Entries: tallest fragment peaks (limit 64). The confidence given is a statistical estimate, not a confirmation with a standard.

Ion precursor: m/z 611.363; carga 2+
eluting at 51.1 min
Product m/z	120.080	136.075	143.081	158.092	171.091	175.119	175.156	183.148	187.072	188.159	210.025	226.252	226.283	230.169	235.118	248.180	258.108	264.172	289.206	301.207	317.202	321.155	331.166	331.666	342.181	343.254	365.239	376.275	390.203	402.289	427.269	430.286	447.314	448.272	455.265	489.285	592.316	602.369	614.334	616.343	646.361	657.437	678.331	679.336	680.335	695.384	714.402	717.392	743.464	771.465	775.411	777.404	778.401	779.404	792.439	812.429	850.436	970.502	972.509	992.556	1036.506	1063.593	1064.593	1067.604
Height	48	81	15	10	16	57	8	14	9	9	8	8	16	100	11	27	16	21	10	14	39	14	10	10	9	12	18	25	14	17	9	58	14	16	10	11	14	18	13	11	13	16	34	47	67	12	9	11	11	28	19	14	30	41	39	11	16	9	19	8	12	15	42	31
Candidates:
* (tmt)-SLPPFIYR (prob. 0.99)
Molecular formula: C57[13C]4H93N12[15N]O13; Monoisotopic mass: 1220.7120 Da; Intensity explained: 40%; Bonds covered: 5 of 7; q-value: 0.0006; Protein: Zinc finger CCHC domain-containing protein 8 (ZCCHC8, Q6NZY4); Location: 305-312; Protein's organism: Homo sapiens; Precursor neutral mass: 1220.711 Da
Marked peaks: imm. F = 120.08 | imm. Y = 136.08 | y1-NH3 = 158.09 | y1 = 175.12 | tag ion = 230.17 | a1 = 289.21 | b1 = 317.20 | y2-NH3 = 321.16 | int(PPF) = 342.18 | a2 = 402.29 | b2 = 430.29 | int(LPPF) = 455.27 | y5 = 695.38 | a5 = 743.46 | b5 = 771.47 | y6-NH3 = 775.41 | y6 = 792.44

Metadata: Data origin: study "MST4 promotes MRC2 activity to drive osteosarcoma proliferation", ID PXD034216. Source organism: Homo sapiens. Sample conditions: strain: SaOS-2; material: osteosarcoma cells; tmt mix: MST4 overexpression and empty vector control, three replicates each. Protease used: trypsin. Peptides were fragmented with HCD and the spectra were recorded on Orbitrap Fusion.